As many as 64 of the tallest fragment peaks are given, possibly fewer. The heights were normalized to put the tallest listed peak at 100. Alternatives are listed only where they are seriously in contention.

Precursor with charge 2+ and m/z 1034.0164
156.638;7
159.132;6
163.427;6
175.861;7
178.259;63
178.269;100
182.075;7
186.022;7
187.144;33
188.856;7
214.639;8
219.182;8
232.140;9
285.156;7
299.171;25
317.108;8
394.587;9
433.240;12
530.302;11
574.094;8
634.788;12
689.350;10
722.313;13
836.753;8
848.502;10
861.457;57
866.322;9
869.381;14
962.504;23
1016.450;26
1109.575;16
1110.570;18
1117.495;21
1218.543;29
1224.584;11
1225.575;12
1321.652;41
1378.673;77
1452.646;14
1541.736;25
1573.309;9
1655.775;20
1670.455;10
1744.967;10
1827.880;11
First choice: LQGINYGPDFTPSFANLGR (prob. 99%)
Precursor mass error: -1.9 ppm
Cleavages seen: 10 of 18
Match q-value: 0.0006
Protein match: Eukaryotic translation initiation factor 4 gamma 1 (EIF4G1, A0A2I3LXF0)
Peaks accounted for: 1378.673 y(13); 861.457 y(8); 1321.652 y(12); 1541.736 y(14); 299.171 b(3); 962.504 y(9); 1655.775 y(15); 1110.570 y(10) M+1; 1109.575 y(10); 530.302 y(5); 232.140 y(2); 285.156 internal GIN

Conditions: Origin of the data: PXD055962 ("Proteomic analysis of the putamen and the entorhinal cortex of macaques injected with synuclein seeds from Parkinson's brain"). Experimental condition: organism: Papio (baboon). Enzyme: trypsin. MS instrument: Orbitrap Fusion Lumos | fragmentation: HCD.